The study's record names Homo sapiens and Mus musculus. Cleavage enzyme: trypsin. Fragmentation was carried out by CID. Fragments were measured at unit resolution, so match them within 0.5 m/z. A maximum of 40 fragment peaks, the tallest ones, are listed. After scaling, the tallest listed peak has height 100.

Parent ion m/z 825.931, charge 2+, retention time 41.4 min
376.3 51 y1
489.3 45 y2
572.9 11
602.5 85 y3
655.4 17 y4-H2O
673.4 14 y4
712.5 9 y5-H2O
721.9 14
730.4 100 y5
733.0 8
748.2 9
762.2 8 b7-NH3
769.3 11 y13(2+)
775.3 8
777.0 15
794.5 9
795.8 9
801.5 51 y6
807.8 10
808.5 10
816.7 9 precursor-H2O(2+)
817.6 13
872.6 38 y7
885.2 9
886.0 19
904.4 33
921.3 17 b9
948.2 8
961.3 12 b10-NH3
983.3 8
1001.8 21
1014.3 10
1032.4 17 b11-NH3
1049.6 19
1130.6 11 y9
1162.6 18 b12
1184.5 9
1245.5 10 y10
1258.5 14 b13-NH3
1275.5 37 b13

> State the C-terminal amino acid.
K = lysine.

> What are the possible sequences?
NYGADEEAAGALLK(+229.16)
Reliability: confident, 99%